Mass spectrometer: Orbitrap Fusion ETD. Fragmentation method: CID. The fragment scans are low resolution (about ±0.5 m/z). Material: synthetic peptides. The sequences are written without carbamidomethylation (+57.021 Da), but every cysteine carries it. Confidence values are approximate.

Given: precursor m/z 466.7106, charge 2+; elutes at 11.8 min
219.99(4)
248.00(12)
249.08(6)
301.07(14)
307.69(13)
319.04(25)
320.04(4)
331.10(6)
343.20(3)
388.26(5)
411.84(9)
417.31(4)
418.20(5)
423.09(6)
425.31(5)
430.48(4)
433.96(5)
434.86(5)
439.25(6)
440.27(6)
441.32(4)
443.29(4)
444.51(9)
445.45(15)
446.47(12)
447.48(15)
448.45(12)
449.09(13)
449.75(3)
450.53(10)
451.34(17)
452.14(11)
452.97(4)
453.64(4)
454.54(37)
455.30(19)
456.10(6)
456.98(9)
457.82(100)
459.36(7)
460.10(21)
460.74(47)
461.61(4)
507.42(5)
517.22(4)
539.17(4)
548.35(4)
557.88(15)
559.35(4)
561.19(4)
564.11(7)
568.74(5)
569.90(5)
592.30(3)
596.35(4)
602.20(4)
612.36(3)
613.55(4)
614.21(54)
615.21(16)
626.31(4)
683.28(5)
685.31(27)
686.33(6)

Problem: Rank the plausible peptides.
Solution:
1. CSAPGESPK [confident, 98%]

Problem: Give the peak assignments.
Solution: 219.99 [a2], 248.00 [b2], 301.07 [b3-H2O], 307.69 [y6++], 319.04 [b3], 331.10 [y3], 457.82 [precursor-H2O++], 460.10 [y4], 517.22 [y5], 602.20 [b6], 614.21 [y6], 615.21 [y6 M+1], 685.31 [y7], 686.33 [y7 M+1]

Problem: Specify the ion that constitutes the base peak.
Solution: What appears at m/z 457.82 is precursor-H2O++, namely the whole peptide after loss of water.

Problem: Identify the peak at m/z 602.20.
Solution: Assignment for m/z 602.20: b6, i.e. the first 6 residues (CSAPGE), charge 1+.

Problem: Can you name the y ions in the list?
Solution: y3, y4, y5, y6 and y7.

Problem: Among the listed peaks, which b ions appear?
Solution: b2, b3 and b6.